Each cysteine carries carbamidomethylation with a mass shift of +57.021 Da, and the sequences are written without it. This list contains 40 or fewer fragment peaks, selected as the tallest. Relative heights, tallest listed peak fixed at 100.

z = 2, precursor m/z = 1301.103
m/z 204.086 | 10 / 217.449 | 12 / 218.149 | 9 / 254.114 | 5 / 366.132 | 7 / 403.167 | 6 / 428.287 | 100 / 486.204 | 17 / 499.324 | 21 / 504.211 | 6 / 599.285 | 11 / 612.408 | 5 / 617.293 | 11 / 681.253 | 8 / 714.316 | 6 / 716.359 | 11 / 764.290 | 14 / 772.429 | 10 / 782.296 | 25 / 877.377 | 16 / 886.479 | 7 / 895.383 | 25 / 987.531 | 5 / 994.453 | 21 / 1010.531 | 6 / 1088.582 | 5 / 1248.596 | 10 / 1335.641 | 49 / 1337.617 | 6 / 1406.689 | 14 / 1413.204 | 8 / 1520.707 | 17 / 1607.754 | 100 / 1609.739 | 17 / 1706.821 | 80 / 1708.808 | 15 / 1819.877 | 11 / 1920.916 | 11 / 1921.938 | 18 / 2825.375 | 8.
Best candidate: YDPSSMTIVSNASCTTNCLAPLAK - almost certain, 99%
Theoretical neutral mass: 2600.1921 Da; Explained intensity: 79%; Bond coverage: 16 of 23; Precursor neutral mass: 2600.191 Da
Identified fragments:
y2+ 218.15
internal PSSM 403.17
y4+ 428.29
y5+ 499.32
internal PSSMT 504.21
y6+ 612.41
internal PSSMTI 617.29
b6+ 681.25
b7-H2O+ 764.29
y7+ 772.43
b7+ 782.30
b8-H2O+ 877.38
y8+ 886.48
b8+ 895.38
y9+ 987.53
b9+ 994.45
y10+ 1088.58
y11+ 1248.60
y12+ 1335.64
y13+ 1406.69
y14+ 1520.71
y15+ 1607.75
y16+ 1706.82
y17+ 1819.88
y18+ 1920.92

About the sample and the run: The sample analysed here came from Danio rerio. Enzyme used for proteolysis: trypsin. The instrument was Q Exactive HF. The peak lists were processed by MaxQuant, which moves fragments of known charge to their 1+ m/z.